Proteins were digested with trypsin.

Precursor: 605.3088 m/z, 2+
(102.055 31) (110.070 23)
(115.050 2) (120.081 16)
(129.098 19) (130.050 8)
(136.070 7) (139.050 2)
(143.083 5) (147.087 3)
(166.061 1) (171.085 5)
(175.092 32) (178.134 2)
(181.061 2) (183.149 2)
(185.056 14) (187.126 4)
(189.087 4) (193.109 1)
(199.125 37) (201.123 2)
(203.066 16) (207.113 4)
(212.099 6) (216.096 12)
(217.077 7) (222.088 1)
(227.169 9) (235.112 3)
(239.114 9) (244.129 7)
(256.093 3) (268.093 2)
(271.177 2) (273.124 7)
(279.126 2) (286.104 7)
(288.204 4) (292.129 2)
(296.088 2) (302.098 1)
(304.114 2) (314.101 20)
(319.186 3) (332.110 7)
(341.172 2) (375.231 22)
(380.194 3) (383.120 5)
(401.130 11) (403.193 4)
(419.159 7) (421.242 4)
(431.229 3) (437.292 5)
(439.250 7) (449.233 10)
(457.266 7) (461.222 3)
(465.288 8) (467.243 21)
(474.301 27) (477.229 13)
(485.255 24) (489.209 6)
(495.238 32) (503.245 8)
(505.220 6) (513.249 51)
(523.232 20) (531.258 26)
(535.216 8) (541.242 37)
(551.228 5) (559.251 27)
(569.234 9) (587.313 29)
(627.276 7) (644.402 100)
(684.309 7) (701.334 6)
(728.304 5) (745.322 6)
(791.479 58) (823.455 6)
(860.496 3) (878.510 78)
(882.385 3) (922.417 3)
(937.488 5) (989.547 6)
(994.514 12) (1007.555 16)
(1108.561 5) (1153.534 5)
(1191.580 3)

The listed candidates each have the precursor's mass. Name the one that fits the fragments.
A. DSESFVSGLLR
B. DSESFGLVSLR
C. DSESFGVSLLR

It is B, DSESFGLVSLR. Tally of matched b and y ions: 8 for A, 10 for B and 8 for C.

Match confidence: 99%
Labelled peaks: imm E = 102.055 | imm F = 120.081 | b2-H2O = 185.056 | b2 = 203.066 | y2-NH3 = 271.177 | y2 = 288.204 | internal SFG = 292.129 | a3 = 304.114 | b3-H2O = 314.101 | b3 = 332.110 | y3 = 375.231 | b4-H2O = 401.130 | y4 = 474.301 | y6 = 644.402 | y7 = 791.479 | y8-H2O = 860.496 | y8 = 878.510 | b9 = 922.417 | y9-H2O = 989.547 | y9 = 1007.555